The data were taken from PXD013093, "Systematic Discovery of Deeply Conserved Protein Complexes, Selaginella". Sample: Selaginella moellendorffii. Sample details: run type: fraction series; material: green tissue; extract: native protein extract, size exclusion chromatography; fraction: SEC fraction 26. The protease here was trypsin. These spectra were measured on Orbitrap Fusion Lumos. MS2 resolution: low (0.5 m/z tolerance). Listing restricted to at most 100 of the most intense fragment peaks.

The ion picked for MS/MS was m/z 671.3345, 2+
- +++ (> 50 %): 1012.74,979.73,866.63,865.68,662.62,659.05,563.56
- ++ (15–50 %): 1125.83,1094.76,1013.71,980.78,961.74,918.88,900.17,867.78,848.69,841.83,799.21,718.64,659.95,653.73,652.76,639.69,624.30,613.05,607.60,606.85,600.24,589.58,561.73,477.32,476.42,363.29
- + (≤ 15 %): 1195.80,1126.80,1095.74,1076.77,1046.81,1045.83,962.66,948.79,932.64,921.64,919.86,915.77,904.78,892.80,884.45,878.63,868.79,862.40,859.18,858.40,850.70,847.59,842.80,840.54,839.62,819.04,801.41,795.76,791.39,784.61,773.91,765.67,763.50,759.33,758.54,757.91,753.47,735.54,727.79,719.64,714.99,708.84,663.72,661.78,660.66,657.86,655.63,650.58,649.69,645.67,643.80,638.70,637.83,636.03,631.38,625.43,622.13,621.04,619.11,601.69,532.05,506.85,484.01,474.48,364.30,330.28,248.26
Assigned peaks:
- 248.26: y2+ +TK
- 363.29: y3+ +D
- 476.42: y4+ +I
- 589.58: y5+ +L
- 718.64: y6+ +E
- 865.68: y7+ +M[Oxidation]
- 1012.74: y8+ +F
- 1125.83: y9+ +L
- 563.56: y9++
- 621.04: y10++ +D
- 330.28: b3+ +TDL
- 753.47: b6+ +FM[Oxidation]E
- 979.73: b8+ +LI
- 1094.76: b9+ +D
- 1195.80: b10+ +T
- 847.59: y7-H2O+
- 735.54: b6-H2O+
- 961.74: b8-H2O+
- 1076.77: b9-H2O+
- 848.69: b7-H2O+ or y7-NH3+
- 662.62: parent-H2O++
- 364.30: y3+ M+1
- 719.64: y6+ M+1
- 962.66: b8-H2O+ M+1
- 980.78: b8+ M+1
- 1013.71: y8+ M+1
- 1095.74: b9+ M+1
- 1126.80: y9+ M+1
Candidate: TDLFM[Oxidation]ELIDTK
Estimated probability: 0.99
Chemical formula: C59H96N12O21S; Monoisotopic mass: 1340.6534 Da; Matched intensity: 43%; Cleavages seen: 10 of 10